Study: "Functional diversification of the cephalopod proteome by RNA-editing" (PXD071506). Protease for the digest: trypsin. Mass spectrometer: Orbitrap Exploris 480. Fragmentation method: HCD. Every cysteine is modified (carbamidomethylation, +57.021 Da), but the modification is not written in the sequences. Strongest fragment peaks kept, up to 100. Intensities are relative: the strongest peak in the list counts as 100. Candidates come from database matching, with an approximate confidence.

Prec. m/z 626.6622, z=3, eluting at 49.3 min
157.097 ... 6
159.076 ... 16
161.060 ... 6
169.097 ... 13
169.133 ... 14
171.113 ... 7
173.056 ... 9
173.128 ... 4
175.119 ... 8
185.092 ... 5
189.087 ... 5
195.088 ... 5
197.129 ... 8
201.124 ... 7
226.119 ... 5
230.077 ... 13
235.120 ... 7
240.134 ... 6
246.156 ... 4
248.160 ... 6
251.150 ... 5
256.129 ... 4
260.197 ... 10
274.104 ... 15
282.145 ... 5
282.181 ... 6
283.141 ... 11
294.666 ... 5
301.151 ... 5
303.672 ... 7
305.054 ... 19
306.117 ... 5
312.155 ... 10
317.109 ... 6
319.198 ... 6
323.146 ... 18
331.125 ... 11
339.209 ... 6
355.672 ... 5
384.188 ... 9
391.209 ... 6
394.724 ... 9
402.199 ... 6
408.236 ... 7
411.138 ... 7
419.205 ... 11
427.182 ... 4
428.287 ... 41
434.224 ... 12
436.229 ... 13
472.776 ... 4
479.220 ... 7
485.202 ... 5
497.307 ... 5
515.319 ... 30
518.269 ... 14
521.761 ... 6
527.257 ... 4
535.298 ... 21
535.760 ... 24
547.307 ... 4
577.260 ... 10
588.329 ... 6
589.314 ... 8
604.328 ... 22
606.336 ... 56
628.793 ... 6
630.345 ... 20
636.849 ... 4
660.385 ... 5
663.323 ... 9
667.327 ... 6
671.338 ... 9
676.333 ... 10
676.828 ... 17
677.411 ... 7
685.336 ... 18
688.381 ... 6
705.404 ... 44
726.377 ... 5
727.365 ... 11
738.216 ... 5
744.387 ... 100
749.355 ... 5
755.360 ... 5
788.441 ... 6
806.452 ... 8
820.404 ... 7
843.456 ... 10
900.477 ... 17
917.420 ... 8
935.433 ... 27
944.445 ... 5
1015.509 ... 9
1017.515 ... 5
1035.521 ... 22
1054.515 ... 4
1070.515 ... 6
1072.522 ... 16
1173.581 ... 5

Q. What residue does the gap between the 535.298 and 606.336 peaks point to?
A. They sit 71.038 apart, and that matches alanine (A) (residue mass 71.037).

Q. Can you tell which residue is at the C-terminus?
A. Lysine [K].

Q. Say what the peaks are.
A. 157.10 internal GV | 159.08 internal TG | 169.10 internal PA | 171.11 internal VA | 173.06 internal GD | 173.13 internal VT-CO | 185.09 internal SP | 195.09 internal GH | 201.12 internal VT | 230.08 internal ND | 251.15 internal HI | 256.13 internal SPA | 260.20 y2 | 274.10 internal TGD | 282.18 internal PAL | 294.67 b6-H2O++ | 303.67 b6++ | 306.12 b3-NH3 | 317.11 internal NDS | 323.15 b3 | 331.13 internal TGDG | 394.72 b8-H2O++ | 408.24 a4 | 419.21 b4-NH3 | 428.29 y4 | 436.23 b4 | 497.31 y5-H2O | 515.32 y5 | 518.27 b11++ | 535.30 b5 | 588.33 b6-H2O | 589.31 b6-NH3 | 606.34 b6 | 630.35 y6 | 677.41 a7 | 688.38 b7-NH3 | 705.40 b7 | 726.38 y7-H2O | 727.37 y7-NH3 | 744.39 y7 | 788.44 b8-H2O | 806.45 b8 | 843.46 y8 | 900.48 y9 | 1015.51 y10 | 1017.52 b11-H2O | 1035.52 b11 | 1054.52 y11-H2O | 1072.52 y11 | 1173.58 y12

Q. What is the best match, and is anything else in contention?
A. QGHIVAVTGDGVNDSPALK
Match probability: 99%
Other possibilities: n/a

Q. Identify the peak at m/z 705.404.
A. The peak at m/z 705.404 is the ion b7, which here means the first 7 residues (QGHIVAV), charge 1+.

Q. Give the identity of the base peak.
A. The peak at m/z 744.387 is assigned to y7, which represents the last 7 residues (NDSPALK), charge 1+.

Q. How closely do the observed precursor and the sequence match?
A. +0.3 ppm, based on a calculated m/z of 626.6620.